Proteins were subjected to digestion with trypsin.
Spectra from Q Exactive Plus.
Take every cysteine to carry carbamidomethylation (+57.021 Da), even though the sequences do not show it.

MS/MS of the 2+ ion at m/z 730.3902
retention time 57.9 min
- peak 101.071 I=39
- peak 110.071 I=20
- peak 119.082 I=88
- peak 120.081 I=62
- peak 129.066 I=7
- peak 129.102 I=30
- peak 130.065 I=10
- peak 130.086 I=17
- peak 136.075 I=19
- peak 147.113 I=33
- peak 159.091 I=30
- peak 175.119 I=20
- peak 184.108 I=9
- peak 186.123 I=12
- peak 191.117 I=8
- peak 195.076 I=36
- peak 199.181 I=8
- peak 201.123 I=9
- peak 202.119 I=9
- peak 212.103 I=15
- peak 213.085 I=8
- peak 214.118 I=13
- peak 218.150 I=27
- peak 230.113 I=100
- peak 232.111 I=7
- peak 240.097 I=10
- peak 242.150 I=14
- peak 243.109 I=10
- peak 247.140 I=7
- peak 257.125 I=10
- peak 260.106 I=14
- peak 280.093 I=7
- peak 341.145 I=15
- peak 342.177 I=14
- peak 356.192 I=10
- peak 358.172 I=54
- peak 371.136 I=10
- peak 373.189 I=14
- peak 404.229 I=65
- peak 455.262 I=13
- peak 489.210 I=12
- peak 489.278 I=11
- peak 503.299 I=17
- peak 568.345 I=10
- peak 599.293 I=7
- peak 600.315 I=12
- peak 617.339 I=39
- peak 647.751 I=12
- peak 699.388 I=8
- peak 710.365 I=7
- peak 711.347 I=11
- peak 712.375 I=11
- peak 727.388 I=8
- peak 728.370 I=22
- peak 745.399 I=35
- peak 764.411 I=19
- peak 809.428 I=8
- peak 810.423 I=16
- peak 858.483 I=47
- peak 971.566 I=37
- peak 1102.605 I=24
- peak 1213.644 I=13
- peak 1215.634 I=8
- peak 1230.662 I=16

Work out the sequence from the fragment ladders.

The precursor at m/z 730.3902, charge 2+, has a neutral mass of 1458.766 Da.

Reading from the C-terminal end, the y series starts at water plus a proton (19.018):
y1 147.113: +128.095 = K
y2 218.150: +71.037 = A
y3 404.229: +186.079 = W
y4 503.299: +99.070 = V
y5 617.339: +114.040 = N
y6 745.399: +128.060 = Q
y7 858.483: +113.084 = L/I
y8 971.566: +113.083 = L/I
y9 1102.605: +131.039 = M
y10 1230.662: +128.057 = Q
End of the y ladder to MH+: 229.11 = possibly Q + T

Starting from a proton (1.007), the b series reads from the N-terminus:
b2 230.113: +229.106 = possibly Q + T
b3 358.172: +128.059 = Q
b4 489.210: +131.038 = M

These singly charged ions give only part of the sequence: [229.106]QMLLQNVWAK. I and L are not distinguished.

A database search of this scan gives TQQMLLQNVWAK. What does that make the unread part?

TQ accounts for the 229.106 gap (calc. 229.106).
Its calculated mass is 1458.765 Da, and the precursor gives 1458.766.

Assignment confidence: 99%
What each peak is: 101.07 = imm. Q, 129.10 = y1-18, 130.09 = y1-17, 147.11 = y1, 159.09 = imm. W, 186.12 = NV-28 internal, 201.12 = y2-17, 202.12 = a2, 212.10 = b2-18, 213.09 = b2-17, 214.12 = NV internal, 218.15 = y2, 230.11 = b2, 232.11 = QM-28 internal, 242.15 = LQ internal, 243.11 = QN internal, 257.13 = QQ internal, 260.11 = QM internal, 341.15 = b3-17, 342.18 = QNV internal, 356.19 = LQN internal, 358.17 = b3, 373.19 = QML internal, 404.23 = y3, 455.26 = LQNV internal, 489.21 = b4, 503.30 = y4, 600.32 = y5-17, 617.34 = y5, 728.37 = y6-17, 745.40 = y6, 858.48 = y7, 971.57 = y8, 1102.61 = y9, 1213.64 = y10-17, 1230.66 = y10